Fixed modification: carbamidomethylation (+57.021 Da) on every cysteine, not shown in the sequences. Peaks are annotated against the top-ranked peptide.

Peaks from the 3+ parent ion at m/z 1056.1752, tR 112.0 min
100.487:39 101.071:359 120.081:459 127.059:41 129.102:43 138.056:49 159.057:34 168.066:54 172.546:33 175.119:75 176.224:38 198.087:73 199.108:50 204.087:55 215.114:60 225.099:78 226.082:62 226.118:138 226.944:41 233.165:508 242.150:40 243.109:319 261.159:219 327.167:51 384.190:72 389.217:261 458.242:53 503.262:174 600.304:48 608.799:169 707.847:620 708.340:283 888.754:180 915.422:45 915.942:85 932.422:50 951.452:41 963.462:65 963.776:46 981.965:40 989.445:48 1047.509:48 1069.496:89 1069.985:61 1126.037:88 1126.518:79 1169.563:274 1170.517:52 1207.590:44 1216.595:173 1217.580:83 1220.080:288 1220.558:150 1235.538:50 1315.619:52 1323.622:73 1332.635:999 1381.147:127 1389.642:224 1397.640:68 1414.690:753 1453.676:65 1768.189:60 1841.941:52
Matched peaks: y10 = 1216.595; y10^2+ = 608.799; y12 = 1414.690; y12^2+ = 707.847; y16^2+ = 915.942; y18^2+ = 1069.496; y19^2+ = 1126.037; y20^2+ = 1169.563; y21^2+ = 1220.080; y23^2+ = 1332.635; y24^2+ = 1389.642; y25^2+ = 1453.676; b2 = 261.159; b3 = 389.217; b4 = 503.262; b5 = 600.304; y1-H2O = 129.102; y24-NH3^2+ = 1381.147; b23-NH3^2+ = 1323.622; a2 = 233.165; int. PT = 199.108; int. QN-CO = 215.114; int. PQ = 226.118; int. LQ = 242.150; int. QN = 243.109; int. PQT = 327.167; imm(Q) = 101.071; imm(F) = 120.081
ID: FLQNPQTSLCFSESIPTPSNREETQQK
Confidence in the match: 90%
Runners-up: none found
Modifications: only the fixed ones
Elemental formula: C135H212N38O48S
Theoretical neutral mass: 3165.5037 Da
Error: +0.0 ppm
Matched intensity: 74%
Bond coverage: 11 of 26
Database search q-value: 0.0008
Order not fixed by the main ion series: F1-L2, C10-F11, S12-I15, P16-T17, P18-K27

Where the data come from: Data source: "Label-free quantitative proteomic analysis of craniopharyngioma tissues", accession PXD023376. Sample organism: Homo sapiens. Experimental condition: material: tumor tissue; clinical group: adamantinomatous craniopharyngioma. The proteins were cleaved with trypsin. Instrument: Q Exactive Plus, HCD.